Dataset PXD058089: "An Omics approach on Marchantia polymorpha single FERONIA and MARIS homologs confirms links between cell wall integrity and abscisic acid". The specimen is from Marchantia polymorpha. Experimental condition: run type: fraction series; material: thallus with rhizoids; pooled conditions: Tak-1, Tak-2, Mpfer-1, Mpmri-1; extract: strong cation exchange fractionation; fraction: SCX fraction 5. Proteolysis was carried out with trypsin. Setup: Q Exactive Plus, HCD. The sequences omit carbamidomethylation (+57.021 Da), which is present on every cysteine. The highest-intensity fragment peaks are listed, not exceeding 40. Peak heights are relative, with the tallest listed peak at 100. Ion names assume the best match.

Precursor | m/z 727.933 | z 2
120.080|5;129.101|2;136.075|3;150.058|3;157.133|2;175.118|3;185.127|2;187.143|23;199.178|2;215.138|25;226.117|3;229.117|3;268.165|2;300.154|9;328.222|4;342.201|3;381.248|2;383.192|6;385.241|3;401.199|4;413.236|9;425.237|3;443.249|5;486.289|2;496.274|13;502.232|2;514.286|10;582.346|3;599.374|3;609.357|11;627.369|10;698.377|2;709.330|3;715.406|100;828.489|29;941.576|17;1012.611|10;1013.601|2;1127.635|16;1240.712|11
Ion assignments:
175.118,y1
715.406,y7
828.489,y8
941.576,y9
1012.611,y10
1127.635,y11
1240.712,y12
215.138,b2
328.222,b3
443.249,b4
514.286,b5
627.369,b6
698.377,y7-NH3
425.237,b4-H2O
496.274,b5-H2O
609.357,b6-H2O
187.143,a2
486.289,a5
599.374,a6
157.133,int. AL-CO
185.127,int. AL
229.117,int. LD
300.154,int. LDA
342.201,int. LLD
413.236,int. LLDA
Putative IDs:
1. TLLDALIPASTALR	0.99
Formula: C65H115N17O20
Matched intensity: 88%
Backbone bonds with an ion: 7 of 13
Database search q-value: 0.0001
Source protein: 3,4-dihydroxy-2-butanone kinase (AXG93_3415s1380, A0A176WEB1)
Residues: 505-518
Species: Marchantia polymorpha
Observed mass: 1453.851 Da